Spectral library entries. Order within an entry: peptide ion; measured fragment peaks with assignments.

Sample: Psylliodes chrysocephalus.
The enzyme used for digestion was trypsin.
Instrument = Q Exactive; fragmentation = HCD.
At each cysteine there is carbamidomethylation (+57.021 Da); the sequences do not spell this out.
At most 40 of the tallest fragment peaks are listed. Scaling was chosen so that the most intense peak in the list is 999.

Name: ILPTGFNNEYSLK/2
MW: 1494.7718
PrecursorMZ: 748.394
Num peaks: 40
120.08 73 immonium F
129.10 94 y1-H2O
130.09 66 y1-NH3
136.08 360 immonium Y
147.11 164 y1
171.11 155 internal PT-CO
171.15 61
173.13 334
187.14 81
199.11 140 internal PT
199.15 83
199.18 296 a2
201.12 199
207.11 88
215.14 59
217.13 64
227.18 120 b2
235.11 76
245.13 147
246.18 77
347.23 62 y3
364.19 124
371.19 91
378.17 870
510.29 63 y4
550.21 74
615.32 75
626.31 68 y11-H2O++
635.31 999 y11++
691.85 62 y12++
725.79 103
818.48 85
867.42 90 y7
889.52 57
1060.58 156
1071.51 286 y9
1131.62 96
1172.56 169 y10
1269.61 267 y11
1294.68 75
Confidence in the match: 99%

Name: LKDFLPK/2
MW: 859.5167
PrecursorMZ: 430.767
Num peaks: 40
60.18 33
70.07 121 immonium P
72.08 67
84.08 194 immonium K-NH3
86.10 599 immonium L/I
110.07 33
120.08 37 immonium F
127.09 39
129.10 999 y1-H2O
130.09 47 y1-NH3
136.08 52
147.11 110 y1
175.12 29
185.17 60
196.14 25
197.13 33
197.16 30
199.18 36
213.16 37
225.16 28 b2-NH3
226.16 82 y2-H2O
242.19 75 b2
244.17 520 y2
249.16 56
252.10 29
263.10 53 internal DF
292.68 94
342.18 67
357.21 34 b3
357.25 29 y3
365.71 105 y6-NH3++
374.22 192 y6++
376.19 26 internal DFL
377.70 27
413.22 48
469.76 25
504.29 43 b4
584.35 49
619.35 193 y5
747.44 57 y6
Confidence in the match: 90%
Alternative assignments: LKDFIPK (prob. 5%)